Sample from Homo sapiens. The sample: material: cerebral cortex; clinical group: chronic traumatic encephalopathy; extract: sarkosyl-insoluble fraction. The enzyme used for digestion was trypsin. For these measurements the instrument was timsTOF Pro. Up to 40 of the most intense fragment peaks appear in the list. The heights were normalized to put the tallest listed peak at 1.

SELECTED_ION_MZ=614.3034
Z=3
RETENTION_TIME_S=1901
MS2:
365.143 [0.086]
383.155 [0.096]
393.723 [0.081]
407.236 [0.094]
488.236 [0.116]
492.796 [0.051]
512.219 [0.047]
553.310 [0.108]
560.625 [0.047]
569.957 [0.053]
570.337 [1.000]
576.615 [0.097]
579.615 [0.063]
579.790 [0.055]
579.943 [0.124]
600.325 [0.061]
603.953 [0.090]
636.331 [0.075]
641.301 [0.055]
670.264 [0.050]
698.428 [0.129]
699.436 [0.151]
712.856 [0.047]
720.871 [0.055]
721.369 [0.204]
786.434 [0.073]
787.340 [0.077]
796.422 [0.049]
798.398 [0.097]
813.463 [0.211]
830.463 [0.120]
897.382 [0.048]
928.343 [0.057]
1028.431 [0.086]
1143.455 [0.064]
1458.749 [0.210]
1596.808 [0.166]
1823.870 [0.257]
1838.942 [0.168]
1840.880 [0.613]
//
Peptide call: NMHQMTDGLDKPGQIR
Confidence: fairly confident
Formula: C75H125N25O25S2; Intensity explained: 59%; Bond coverage: 6 of 15; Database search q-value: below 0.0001; Protein match: Sodium- and chloride-dependent GABA transporter 1 (SLC6A1, P30531); Protein's organism: Homo sapiens; Precursor neutral mass: 1839.888 Da; Order taken from the database: N1-M2, Q4-M5, T6-L9, P12-R16
Matched peaks: [(570.337, "y5"), (698.428, "y6 +K"), (813.463, "y7 +D"), (407.236, "y7++"), (600.325, "y11++"), (1458.749, "y13 +QM"), (798.398, "y14++ +H"), (383.155, "b3 +NMH"), (1028.431, "b9"), (1143.455, "b10 +D"), (553.310, "y5-NH3"), (796.422, "y7-NH3"), (720.871, "y13-H2O++"), (721.369, "y13-NH3++"), (365.143, "b3-H2O"), (1840.880, "parent")]